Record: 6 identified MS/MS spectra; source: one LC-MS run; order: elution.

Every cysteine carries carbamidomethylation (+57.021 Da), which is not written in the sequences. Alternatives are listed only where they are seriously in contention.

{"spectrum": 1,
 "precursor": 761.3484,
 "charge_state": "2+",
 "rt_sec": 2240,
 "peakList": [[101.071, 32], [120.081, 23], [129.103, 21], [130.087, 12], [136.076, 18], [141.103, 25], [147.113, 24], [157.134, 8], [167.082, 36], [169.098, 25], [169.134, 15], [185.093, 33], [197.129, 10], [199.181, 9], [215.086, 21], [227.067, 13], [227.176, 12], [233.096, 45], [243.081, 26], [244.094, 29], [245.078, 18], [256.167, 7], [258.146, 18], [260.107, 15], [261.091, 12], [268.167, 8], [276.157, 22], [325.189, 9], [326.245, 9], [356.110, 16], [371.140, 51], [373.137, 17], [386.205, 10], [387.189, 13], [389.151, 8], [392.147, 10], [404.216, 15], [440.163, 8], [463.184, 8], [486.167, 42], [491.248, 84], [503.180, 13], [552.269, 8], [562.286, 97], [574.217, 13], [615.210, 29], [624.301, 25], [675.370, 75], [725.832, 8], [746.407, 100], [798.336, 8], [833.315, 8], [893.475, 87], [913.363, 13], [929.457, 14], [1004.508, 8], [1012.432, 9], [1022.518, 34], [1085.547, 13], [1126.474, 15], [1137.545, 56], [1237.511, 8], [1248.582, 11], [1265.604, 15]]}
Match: APVQNVDMDEFEK [strong, 90%]
Chemical formula: C65H100N16O24S
Ion assignments:
mz,ion
101.071,immonium Q
141.103,a2
169.098,b2
147.113,y1
120.081,immonium F
276.157,y2
129.103,y1-H2O
258.146,y2-H2O
1126.474,y9
913.363,y7
130.087,y1-NH3
1012.432,y8
268.167,b3
798.336,y6
725.832,y12 2+
552.269,y4
1237.511,y10-NH3

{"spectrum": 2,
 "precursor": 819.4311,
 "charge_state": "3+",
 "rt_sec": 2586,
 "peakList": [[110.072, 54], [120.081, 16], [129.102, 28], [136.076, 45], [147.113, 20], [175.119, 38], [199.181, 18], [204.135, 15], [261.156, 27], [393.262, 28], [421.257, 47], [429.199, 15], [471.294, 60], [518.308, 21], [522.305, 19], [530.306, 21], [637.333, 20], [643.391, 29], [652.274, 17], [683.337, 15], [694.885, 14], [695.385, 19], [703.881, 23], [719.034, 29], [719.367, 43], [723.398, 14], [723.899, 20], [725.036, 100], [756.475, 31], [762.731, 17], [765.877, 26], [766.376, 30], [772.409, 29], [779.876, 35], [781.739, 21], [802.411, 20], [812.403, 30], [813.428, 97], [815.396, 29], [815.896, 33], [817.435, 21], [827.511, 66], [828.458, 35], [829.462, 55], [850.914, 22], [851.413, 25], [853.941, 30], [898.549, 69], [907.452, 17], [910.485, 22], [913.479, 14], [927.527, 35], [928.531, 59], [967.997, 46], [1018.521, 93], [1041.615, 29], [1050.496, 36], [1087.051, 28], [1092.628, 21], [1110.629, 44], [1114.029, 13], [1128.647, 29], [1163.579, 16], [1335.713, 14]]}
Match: LGIHTDIYHANEGHAALLNLQR [very strong, 99%]
Chemical formula: C108H170N34O32
Ion assignments:
mz,ion
725.036,y19 3+
813.428,precursor-H2O 3+
1018.521,y18 2+
898.549,y8
827.511,y7
110.072,immonium H
421.257,b4
967.997,y17 2+
136.076,immonium Y
175.119,y1
779.876,b14 2+
815.896,b15 2+ isotope
756.475,y6
853.941,y15 2+
643.391,y5
815.396,b15 2+
772.409,y14 2+
1087.051,y19 2+
393.262,a4
851.413,b16 2+ isotope
703.881,y13 2+
910.485,y16 2+
850.914,b16 2+
781.739,y21 3+
530.306,y4
518.308,y9 2+
1092.628,y10
637.333,b6
522.305,b5
907.452,b17 2+
762.731,y20 3+
1335.713,y12
913.479,b8

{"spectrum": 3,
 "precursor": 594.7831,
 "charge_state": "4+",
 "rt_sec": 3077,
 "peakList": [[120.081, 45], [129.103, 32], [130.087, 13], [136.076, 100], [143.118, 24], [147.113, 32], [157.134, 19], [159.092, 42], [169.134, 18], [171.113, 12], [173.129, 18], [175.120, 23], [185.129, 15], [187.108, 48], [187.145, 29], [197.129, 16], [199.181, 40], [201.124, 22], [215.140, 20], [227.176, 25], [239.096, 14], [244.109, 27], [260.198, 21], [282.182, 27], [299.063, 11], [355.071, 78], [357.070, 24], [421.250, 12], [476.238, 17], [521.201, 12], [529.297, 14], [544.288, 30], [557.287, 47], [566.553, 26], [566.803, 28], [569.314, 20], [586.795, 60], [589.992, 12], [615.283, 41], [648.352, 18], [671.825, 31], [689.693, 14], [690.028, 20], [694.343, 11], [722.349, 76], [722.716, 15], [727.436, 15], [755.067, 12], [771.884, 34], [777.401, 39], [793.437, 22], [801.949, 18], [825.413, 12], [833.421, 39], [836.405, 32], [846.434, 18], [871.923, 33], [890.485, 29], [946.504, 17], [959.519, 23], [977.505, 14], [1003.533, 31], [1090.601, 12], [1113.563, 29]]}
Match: AGYNDLAEVTLYDDRDFKDR [strong, 90%]
Chemical formula: C103H154N28O37
Ion assignments:
mz,ion
136.076,immonium Y
722.349,y11 2+
120.081,immonium F
615.283,y9 2+
771.884,y12 2+
871.923,y14 2+
836.405,y13 2+
671.825,y10 2+
175.120,y1
476.238,y7 2+
521.201,b5

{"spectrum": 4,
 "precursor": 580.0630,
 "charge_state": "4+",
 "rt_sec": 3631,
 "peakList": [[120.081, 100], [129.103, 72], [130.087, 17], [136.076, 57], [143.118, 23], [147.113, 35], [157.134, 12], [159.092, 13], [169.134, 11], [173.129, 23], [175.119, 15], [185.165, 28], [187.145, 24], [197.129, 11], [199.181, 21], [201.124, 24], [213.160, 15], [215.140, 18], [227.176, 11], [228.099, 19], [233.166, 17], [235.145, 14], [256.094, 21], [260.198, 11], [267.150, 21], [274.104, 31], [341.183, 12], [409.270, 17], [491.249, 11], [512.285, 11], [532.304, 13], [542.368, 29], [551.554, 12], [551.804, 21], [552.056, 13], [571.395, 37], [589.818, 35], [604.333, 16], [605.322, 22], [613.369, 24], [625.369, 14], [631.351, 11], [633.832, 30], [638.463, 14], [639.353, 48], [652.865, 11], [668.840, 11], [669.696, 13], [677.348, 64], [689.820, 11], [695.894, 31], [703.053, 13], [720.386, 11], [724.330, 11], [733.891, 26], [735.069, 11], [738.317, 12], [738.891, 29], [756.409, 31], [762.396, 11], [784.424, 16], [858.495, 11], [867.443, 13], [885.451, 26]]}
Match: NPVDMKEILVDMDFKPGIKK [very strong, 99%]
Chemical formula: C104H173N25O30S2
Ion assignments:
mz,ion
120.081,immonium F
129.103,y1-H2O
639.353,y11 2+
589.818,y10 2+
147.113,y1
695.894,y12 2+
542.368,y5
551.804,y19 4+ isotope
130.087,y1-NH3
409.270,y7 2+
669.696,y17 3+
552.056,y19 4+ 2nd isotope
532.304,y9 2+
551.554,y19 4+
735.069,y19 3+
631.351,y16 3+
Likely also present: DGTLSGPNLEMLDHLK, charge 3, m/z 580.63; its peaks: y2 260.198, b3 274.104, y4 512.285, y5 625.369, y6 756.409, y7 885.451

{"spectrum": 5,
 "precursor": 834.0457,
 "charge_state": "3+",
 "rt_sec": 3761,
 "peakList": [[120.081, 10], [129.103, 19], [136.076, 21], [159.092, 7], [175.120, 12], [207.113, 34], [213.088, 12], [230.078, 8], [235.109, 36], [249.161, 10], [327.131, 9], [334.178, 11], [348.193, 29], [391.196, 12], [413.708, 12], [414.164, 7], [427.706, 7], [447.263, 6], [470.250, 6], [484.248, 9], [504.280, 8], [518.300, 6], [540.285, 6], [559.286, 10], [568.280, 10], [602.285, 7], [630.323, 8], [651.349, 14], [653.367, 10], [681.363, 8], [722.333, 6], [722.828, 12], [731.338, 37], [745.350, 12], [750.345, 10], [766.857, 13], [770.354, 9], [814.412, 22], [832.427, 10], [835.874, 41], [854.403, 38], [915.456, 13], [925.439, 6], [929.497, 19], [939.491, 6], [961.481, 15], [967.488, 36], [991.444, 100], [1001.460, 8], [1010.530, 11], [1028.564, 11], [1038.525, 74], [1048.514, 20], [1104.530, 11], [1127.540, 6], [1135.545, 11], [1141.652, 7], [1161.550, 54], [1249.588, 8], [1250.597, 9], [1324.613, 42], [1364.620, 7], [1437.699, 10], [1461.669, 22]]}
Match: TMVCPANNIPDGWEGLDAGPETR [strong, 90%]
Chemical formula: C105H162N30O37S2
Ion assignments:
mz,ion
915.456,y9
745.350,y7
175.120,y1
750.345,y14 2+
559.286,y5
484.248,y4-H2O
630.323,y6
1001.460,b9
159.092,immonium W
Likely also present: AGEDREPVIAPDNSSFYFLSER, charge 3, m/z 833.73; its peaks: y3 391.196, y4 504.280, y5 651.349, y6 814.412, b8 854.403, y7 961.481, b9 967.488, b10 1038.525, y8 1048.514, y9 1135.545, y10 1249.588, y11 1364.620, y12 1461.669

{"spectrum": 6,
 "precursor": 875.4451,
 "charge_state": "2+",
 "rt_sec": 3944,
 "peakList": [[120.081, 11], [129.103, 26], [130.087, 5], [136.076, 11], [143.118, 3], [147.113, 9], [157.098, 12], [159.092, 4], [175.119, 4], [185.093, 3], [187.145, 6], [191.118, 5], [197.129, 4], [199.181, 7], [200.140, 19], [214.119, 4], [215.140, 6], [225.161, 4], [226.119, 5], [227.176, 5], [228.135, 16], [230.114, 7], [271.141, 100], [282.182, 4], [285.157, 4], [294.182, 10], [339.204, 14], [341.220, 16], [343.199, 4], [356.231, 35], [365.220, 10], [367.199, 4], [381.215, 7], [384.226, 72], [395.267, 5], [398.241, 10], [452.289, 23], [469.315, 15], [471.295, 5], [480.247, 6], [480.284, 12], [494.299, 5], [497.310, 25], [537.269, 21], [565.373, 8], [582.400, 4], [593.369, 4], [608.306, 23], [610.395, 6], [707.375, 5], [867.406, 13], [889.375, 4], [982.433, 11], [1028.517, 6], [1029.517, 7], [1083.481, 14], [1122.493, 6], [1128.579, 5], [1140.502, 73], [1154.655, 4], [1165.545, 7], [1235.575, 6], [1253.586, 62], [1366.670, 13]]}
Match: GVNLILGTDCVAGDAFK [very strong, 99%]
Chemical formula: C76H124N20O25S
Ion assignments:
mz,ion
271.141,b3
1140.502,y11
384.226,b4
1253.586,y12
356.231,a4
129.103,a2
497.310,b5
608.306,y6
537.269,y5
200.140,int(NL-CO)
341.220,int(NLI)
228.135,int(NL)
469.315,a5
1083.481,y10
1366.670,y13
867.406,y8
157.098,b2
480.284,b5-NH3
120.081,immonium F
982.433,y9
294.182,y2
365.220,y3
147.113,y1
199.181,int(LI-CO)
1122.493,y11-H2O
1235.575,y12-H2O
610.395,b6
480.247,y4
707.375,y7
227.176,int(LI)
130.087,y1-NH3
582.400,a6
593.369,b6-NH3
214.119,int(VN)
367.199,b4-NH3

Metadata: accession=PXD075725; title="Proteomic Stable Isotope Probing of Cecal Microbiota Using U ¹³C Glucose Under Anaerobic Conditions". Proteomic stable isotope probing was used to identify active members of mouse cecal microbiota that assimilate carbon from glucose. Cecal microbiota were incubated anaerobically in deoxygenated M9 medium with 100% U-13C glucose, and proteins were analysed by metaproteomics to measure 13C incorporation. Proteins extracted from anaerobic cultures, FASP trypsin digestion (30 kDa filters), desalted; 1 µg peptides on XSelect CSH C18 nanoLC, 90 min gradient, Orbitrap Fusion DDA, HCD MS2 at 30,000 resolution, 5 m/z isolation window. Sample details: organism: mouse cecal microbiota; treatment: 100% U-13C glucose labelling; medium: deoxygenated M9 medium with 0.3 g/L sodium thioglycolate; setting: anaerobic incubation. Digestion was done with trypsin. MS/MS on Orbitrap Fusion Lumos, fragmentation by HCD.